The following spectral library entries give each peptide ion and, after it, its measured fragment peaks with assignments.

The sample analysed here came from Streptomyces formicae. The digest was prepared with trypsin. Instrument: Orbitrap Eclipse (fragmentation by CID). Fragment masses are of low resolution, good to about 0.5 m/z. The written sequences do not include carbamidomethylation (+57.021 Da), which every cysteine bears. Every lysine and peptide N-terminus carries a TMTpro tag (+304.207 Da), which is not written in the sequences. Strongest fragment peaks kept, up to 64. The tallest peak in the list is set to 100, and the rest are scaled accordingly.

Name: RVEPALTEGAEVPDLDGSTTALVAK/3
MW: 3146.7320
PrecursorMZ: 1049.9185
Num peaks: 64
451.33 22 y1
522.39 63 y2
523.39 10 y2 isotope
621.47 38 y3
622.45 14 y3 isotope
664.96 12 b10^2+
689.49 14 b3
729.38 52 b11^2+
729.91 60
730.48 12
734.58 33 y4
735.54 10 y4 isotope
778.99 71 b12^2+
779.59 64
796.37 11
796.89 19 y13^2+
805.60 18 y5
884.99 19 b14^2+
885.51 21
906.61 19 y6
907.65 10 y6 isotope
941.46 9 b15^2+
942.03 9
999.00 33 b16^2+
999.64 68
1007.69 12 y7
1071.60 21
1113.05 9
1122.04 12 b19^2+
1151.70 33 y9
1152.69 18 y9 isotope
1163.63 18
1172.58 19 b20^2+ or y21-H2O^2+
1173.12 9
1198.59 11
1199.08 22
1199.58 10
1200.71 9
1207.60 25
1208.09 55 b21^2+
1208.57 27
1264.19 25
1264.66 92 b22^2+
1265.15 46
1266.71 15 y10
1267.71 10 y10 isotope
1313.69 27
1314.20 100 b23^2+
1314.75 57
1349.19 13
1349.69 34 b24^2+
1350.24 29
1379.86 12 y11
1380.85 8 y11 isotope
1457.82 13 b11
1458.82 13 b11 isotope
1494.81 9 y12
1496.28 9
1556.88 43 b12
1557.88 45 b12 isotope
1558.95 9
1591.92 58 y13
1592.91 62 y13 isotope
1593.91 15
Confidence in the match: confident

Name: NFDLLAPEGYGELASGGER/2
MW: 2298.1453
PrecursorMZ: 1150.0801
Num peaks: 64
419.23 4 b1
576.29 2 y6
681.38 31 b3
682.21 4 b3 isotope
750.47 2
766.44 3 a4
794.44 24 b4
875.42 6 y9
906.42 3
907.57 42 b5
908.48 6 b5 isotope
950.45 3
961.58 4 b6-NH3
977.48 2
978.60 60 b6
979.59 6 b6 isotope
1000.90 2
1033.46 4
1035.69 3
1038.49 2 y10
1078.41 2 y11-NH3
1086.60 3
1090.67 2
1095.04 3
1095.58 25 y11
1096.47 5 y11 isotope
1096.83 2
1100.34 3
1101.29 2
1105.86 3
1110.63 3
1112.16 3
1114.99 4
1115.53 4
1117.54 3
1117.95 3
1120.28 3
1120.80 3
1122.39 3
1123.32 6
1126.49 2
1128.41 2
1129.94 2
1132.02 6
1132.46 7
1204.63 10 b8
1303.51 3 y13-H2O
1321.65 100 y13
1322.60 26 y13 isotope
1392.63 54 y14
1393.32 4
1393.71 7
1424.69 3 b10
1505.69 21 y15
1506.63 5 y15 isotope
1600.78 3 y16-H2O
1610.81 5 b12
1618.86 45 y16
1619.84 7 y16 isotope
1723.91 3 b13
1733.81 7 y17
1734.79 2 y17 isotope
1794.86 2 b14
1881.97 3 b15
Confidence in the match: confident

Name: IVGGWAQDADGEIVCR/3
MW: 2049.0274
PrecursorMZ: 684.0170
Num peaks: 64
335.19 47 y2
336.16 16
409.27 16
409.76 16
418.32 32 b1
434.26 70 y3
435.24 32
444.78 21
445.29 26
451.32 16
517.36 25 b2
547.29 37 y4
548.30 31
549.37 16
566.35 23 b8^2+
566.87 27
567.39 16
581.88 21 y10^2+
601.82 21 b9^2+
602.34 52
602.89 18
614.89 19
620.34 18
631.53 24 b4
632.43 16
644.46 31
649.33 17
649.67 21
650.05 24
660.31 17
666.37 17
673.10 15
675.86 22
733.44 29 y6
734.41 31
735.41 19
752.27 20
752.80 57 b12^2+
753.46 62
808.89 21
809.40 65 b13^2+
810.00 90
817.53 45 b5
818.49 35
848.42 34 y7
849.40 48
850.33 25
858.39 15
858.93 52 b14^2+
859.57 100
888.55 35 b6
889.57 30
919.45 16 y8
920.46 20
939.43 17
946.35 23
946.99 38
947.93 23
948.45 49
949.02 36
949.51 33
950.19 19
1017.56 15
1035.45 23
Confidence in the match: confident

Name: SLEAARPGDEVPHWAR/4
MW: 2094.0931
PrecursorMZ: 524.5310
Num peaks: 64
207.14 1
235.15 5
246.19 2
285.15 16 y4^2+
285.66 4
290.14 5
324.66 4
325.24 2
333.70 54 y5^2+
334.27 20
383.14 12 y6^2+ or y10-NH3^3+
383.74 7
432.26 22 y3
433.28 5 y3 isotope
438.65 7
439.15 4
447.73 9 y7^2+
448.31 6
466.75 5 b6^2+
467.26 2
487.90 9 y13^3+
488.36 10
489.61 8
505.40 3
515.81 4
546.12 1
546.50 2
555.31 4
555.72 4
569.29 15 y4
570.31 5 y4 isotope
582.26 3 y10^2+
582.84 2
600.84 2
601.37 38 b9^2+
602.01 19
634.47 9 b3
635.32 2 b3 isotope
641.54 2
645.59 2
645.94 3
646.30 4
646.84 11
647.32 5
647.77 2
651.91 3
665.43 3
665.87 77 b10^2+
666.39 100 y5
667.02 8
667.39 14
668.24 1
701.42 6
701.95 2
715.40 67 b11^2+
715.91 43
716.44 13
731.38 2 y13^2+
731.89 2
777.51 1
796.28 3
852.92 1
888.50 1
891.56 2
Confidence in the match: confident

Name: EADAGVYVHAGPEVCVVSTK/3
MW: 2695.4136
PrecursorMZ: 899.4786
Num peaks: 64
451.34 19 y1
505.77 10 b7^2+
552.38 21 y2
620.36 43 b3
623.96 71 b9^2+
639.45 56 y3
659.39 54 b10^2+
659.93 25
687.89 60 b11^2+
688.40 16
738.47 45 y4
748.45 17 b5
794.38 38 y12^2+
794.89 17
800.81 19
801.32 27 b13^2+
837.52 23 y5
843.94 10 y13^2+
847.46 52 b6
849.52 32
850.61 85 b14^2+
864.41 58
864.82 43
881.43 22
887.61 20
930.47 28 b15^2+
931.03 15
948.52 23
949.47 37
979.94 50 b16^2+
980.60 25
997.58 49 y6
998.61 17 y6 isotope
1010.48 42 b7
1011.46 14 b7 isotope
1029.55 47 b17^2+
1030.06 38
1030.55 9
1039.05 29 y17^2+
1039.60 33
1073.10 15 b18^2+
1096.67 21 y7
1109.59 93 b8
1110.58 28 b8 isotope
1114.52 15 b19-H2O^2+
1132.01 15 y19^2+
1132.50 13
1246.69 26 b9
1247.68 10 b9 isotope
1268.19 11
1268.73 38
1269.22 33
1269.65 15
1270.13 51
1270.64 58
1271.16 68
1271.77 57
1322.75 52 y9
1323.72 23 y9 isotope
1379.79 100 y10
1380.76 36 y10 isotope
1450.84 40 y11
1451.78 21 y11 isotope
1587.87 10 y12
Confidence in the match: confident

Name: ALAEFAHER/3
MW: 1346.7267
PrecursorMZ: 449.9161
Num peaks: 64
175.10 6 y1
201.07 5
219.16 2
221.07 14 y3^2+
221.54 2
256.61 13 y4^2+
257.12 3
280.68 8
304.17 23 y2
330.13 53 y5^2+
330.66 11
345.28 6 b4^2+
376.25 11 b1
377.18 2 b1 isotope
385.69 19 y6-H2O^2+
386.21 4
394.75 14 y6^2+
395.30 4
395.82 2
412.19 2
418.81 9 b5^2+
419.32 2
430.17 13 y7^2+
430.70 4
437.88 2
440.68 2
441.21 55 y3
442.24 6 y3 isotope
443.59 2
443.96 35 parent-H2O^3+
488.31 3
489.35 50 b2
490.29 3 b2 isotope
508.79 3
512.27 59 y4
512.71 2
513.24 10
522.28 3
522.88 18 b7^2+
559.30 3
560.37 55 b3
561.28 6 b3 isotope
587.29 15 b8^2+
587.90 6
593.70 4
594.30 13
594.81 5
595.35 2
595.80 3
596.38 7
596.87 6
597.34 4
659.33 49 y5
660.35 9 y5 isotope
688.47 4
689.41 100 b4
690.42 21 b4 isotope
770.37 2 y6-H2O
788.43 13 y6
789.38 5 y6 isotope
836.49 10 b5
859.35 3 y7
907.49 7 b6
908.68 2 b6 isotope
Confidence in the match: confident